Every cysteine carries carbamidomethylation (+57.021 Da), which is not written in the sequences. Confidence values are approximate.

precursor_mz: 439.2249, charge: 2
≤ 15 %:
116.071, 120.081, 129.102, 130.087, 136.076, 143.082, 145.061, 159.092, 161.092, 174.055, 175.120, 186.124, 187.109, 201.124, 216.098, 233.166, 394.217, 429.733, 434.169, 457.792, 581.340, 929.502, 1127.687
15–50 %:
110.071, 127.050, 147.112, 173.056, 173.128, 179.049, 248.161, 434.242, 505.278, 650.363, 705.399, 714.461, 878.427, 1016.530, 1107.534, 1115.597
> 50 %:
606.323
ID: GDVTAWTK (confident, 99%)
Elemental formula: C39H60N10O13
Theoretical neutral mass: 876.4341 Da
Species: Homo sapiens
Specificity: one end was not made by the enzyme
Order not fixed by the main ion series: G1-D2
Assignments: 129.102 = y1-H2O | 130.087 = y1-NH3 | 145.061 = a2 | 147.112 = y1 | 159.092 = imm(W) | 173.056 = b2 | 248.161 = y2 | 434.242 = y3 | 505.278 = y4 | 606.323 = y5 | 705.399 = y6

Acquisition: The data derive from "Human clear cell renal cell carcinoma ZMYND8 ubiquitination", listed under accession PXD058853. The sample derives from Homo sapiens. The study asks how the ubiquitin ligase adaptor SPOP modifies ZMYND8 in clear cell renal cell carcinoma and drives mTOR inhibitor resistance. For this dataset, tagged ZMYND8 was co-expressed with ubiquitin and SPOP in 293T cells and immunopurified (anti-HA or anti-Flag) to map ubiquitination sites. Conditions of this sample: strain: HEK293T; material: cell lysate immunoprecipitate; genotype: overexpression of tagged ZMYND8, ubiquitin and SPOP. The protease used was trypsin. Instrument used: LTQ Orbitrap Elite. Charge deconvolution was applied to those fragments whose charge was readable.